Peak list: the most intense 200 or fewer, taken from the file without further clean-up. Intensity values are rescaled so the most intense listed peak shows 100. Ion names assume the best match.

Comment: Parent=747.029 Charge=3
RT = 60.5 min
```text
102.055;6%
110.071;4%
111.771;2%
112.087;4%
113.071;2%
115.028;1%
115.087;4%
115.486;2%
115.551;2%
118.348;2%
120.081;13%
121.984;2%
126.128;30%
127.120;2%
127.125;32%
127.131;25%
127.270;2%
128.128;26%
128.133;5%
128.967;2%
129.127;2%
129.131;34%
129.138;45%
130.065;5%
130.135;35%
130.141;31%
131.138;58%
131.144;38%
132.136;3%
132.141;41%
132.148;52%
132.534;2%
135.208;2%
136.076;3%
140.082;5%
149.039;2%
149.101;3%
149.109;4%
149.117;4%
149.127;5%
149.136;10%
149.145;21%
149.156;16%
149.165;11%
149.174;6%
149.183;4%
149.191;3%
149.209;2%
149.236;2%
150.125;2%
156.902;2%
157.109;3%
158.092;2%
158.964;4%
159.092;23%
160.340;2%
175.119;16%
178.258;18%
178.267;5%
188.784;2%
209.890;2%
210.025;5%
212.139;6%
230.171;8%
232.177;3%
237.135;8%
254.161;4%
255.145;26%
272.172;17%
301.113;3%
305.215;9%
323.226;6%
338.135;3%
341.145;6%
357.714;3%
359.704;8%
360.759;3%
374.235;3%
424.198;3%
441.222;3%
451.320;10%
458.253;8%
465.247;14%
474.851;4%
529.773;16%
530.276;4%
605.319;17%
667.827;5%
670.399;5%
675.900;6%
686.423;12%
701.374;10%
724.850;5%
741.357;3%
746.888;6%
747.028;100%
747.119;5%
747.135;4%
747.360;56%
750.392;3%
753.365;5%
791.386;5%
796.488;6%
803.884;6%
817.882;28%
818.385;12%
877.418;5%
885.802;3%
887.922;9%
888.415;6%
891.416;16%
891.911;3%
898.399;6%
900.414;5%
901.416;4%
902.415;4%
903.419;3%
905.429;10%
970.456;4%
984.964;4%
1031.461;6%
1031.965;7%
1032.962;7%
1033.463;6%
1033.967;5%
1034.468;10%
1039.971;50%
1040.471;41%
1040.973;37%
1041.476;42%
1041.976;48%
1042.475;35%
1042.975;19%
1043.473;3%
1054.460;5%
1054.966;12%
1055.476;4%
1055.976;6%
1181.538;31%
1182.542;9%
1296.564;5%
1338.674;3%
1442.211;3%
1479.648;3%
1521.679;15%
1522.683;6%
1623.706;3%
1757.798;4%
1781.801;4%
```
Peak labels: 175.119 y1; 272.172 y2; 458.253 y3; 605.319 y4; 791.386 y6; 905.429 y7; 1034.468 y8; 1181.538 y9; 1296.564 y10; 1521.679 y12; 887.922 y14²⁺; 465.247 b1; 359.704 b3²⁺; 529.773 b6²⁺; 667.827 b8²⁺; 724.850 b9²⁺; 753.365 b10²⁺; 817.882 b11²⁺; 891.416 b12²⁺; 157.109 y1-H2O; 158.092 y1-NH3; 254.161 y2-H2O; 255.145 y2-NH3; 441.222 y3-NH3; 1757.798 y14-NH3; 701.374 b3-NH3; 741.357 parent-NH3³⁺; 747.028 parent³⁺; 301.113 ENG internal; 341.145 PQD internal; 102.055 E immonium; 112.087 R-NH3 immonium; 120.081 F immonium; 159.092 W immonium; 305.215 intact tag; 126.128 tag reporter; 127.120 tag reporter; 127.125 tag reporter; 127.131 tag reporter; 128.128 tag reporter; 128.133 tag reporter; 129.127 tag reporter; 129.131 tag reporter; 129.138 tag reporter; 130.135 tag reporter; 130.141 tag reporter; 131.138 tag reporter; 131.144 tag reporter; 132.136 tag reporter; 132.141 tag reporter; 132.148 tag reporter; 530.276 b6²⁺ iso1; 747.360 parent³⁺ iso1; 818.385 b11²⁺ iso1; 891.911 b12²⁺ iso1; 1182.542 y9 iso1; 1522.683 y12 iso1
Peptide call: (tmtpro)-C(cam)PRPQDFENGEFWPR (confidence 0.99)
Backbone bonds with an ion: 12 of 14; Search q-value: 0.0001; Neutral mass: 2238.065 Da

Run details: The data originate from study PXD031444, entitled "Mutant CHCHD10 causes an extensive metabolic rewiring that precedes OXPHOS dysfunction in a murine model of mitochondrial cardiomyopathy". The sample analysed here came from Mus musculus. Experimental condition: material: heart. Proteins were digested with trypsin. MS2 spectra: HCD, acquired on Orbitrap Fusion Lumos.